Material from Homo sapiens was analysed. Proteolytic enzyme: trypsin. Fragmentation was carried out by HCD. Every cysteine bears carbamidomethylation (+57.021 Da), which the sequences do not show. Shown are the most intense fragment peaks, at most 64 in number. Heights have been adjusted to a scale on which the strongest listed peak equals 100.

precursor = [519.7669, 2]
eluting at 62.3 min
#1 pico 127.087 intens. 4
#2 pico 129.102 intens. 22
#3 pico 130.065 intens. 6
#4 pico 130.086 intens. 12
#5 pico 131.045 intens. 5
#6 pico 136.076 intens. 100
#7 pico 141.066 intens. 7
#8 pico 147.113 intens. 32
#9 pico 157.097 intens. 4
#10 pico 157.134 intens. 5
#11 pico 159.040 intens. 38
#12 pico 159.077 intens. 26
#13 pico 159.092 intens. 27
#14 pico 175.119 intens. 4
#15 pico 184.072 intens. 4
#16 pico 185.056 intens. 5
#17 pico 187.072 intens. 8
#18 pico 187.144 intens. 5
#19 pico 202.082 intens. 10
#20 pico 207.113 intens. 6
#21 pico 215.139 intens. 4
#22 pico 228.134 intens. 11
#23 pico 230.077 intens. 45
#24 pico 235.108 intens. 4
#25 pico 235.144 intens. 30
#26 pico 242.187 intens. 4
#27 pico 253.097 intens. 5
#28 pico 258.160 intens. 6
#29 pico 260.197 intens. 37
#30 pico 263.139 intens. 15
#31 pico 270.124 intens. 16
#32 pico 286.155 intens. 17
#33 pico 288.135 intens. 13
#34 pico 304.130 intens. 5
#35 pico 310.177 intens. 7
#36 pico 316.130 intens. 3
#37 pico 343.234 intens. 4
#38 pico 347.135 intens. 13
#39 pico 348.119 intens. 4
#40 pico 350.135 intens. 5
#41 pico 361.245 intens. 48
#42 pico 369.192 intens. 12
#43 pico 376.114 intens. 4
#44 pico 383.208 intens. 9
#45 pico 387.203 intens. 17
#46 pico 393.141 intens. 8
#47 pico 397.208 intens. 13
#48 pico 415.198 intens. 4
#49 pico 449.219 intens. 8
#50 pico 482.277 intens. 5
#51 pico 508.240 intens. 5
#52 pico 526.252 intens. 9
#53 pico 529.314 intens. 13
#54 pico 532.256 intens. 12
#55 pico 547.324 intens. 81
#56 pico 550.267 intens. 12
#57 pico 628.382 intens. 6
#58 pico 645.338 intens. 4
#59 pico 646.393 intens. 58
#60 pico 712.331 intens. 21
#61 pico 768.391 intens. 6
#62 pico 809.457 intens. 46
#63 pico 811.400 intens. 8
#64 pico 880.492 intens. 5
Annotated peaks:
* 147.113 = y(1)
* 260.197 = y(2)
* 361.245 = y(3)
* 547.324 = y(4)
* 646.393 = y(5)
* 809.457 = y(6)
* 880.492 = y(7)
* 159.040 = b(1)
* 230.077 = b(2)
* 393.141 = b(3)
* 129.102 = y(1)-H2O
* 130.086 = y(1)-NH3
* 242.187 = y(2)-H2O
* 343.234 = y(3)-H2O
* 529.314 = y(4)-H2O
* 628.382 = y(5)-H2O
* 376.114 = b(3)-NH3
* 131.045 = a(1)
* 202.082 = a(2)
* 187.144 = int(TL-CO)
* 207.113 = int(AY-CO)
* 215.139 = int(TL)
* 235.108 = int(AY)
* 235.144 = int(YV-CO)
* 258.160 = int(VW-CO)
* 263.139 = int(YV)
* 270.124 = int(WT-H2O)
* 286.155 = int(VW)
* 288.135 = int(WT)
* 369.192 = int(VWT-H2O)
* 387.203 = int(VWT)
* 449.219 = int(YVW)
* 550.267 = int(YVWT)
* 136.076 = immonium Y
* 159.092 = immonium W
Call: [Carbamyl]-N[Deamidated]AYVWTLK
ID confidence: 99%
Mods: carbamylation on the N-terminus and deamidation on N1
Monoisotopic mass: 1037.5182 Da
Precursor mass error: +1.0 ppm
Explained intensity: 78%
Taxon: Homo sapiens
Measured neutral mass: 1037.519 Da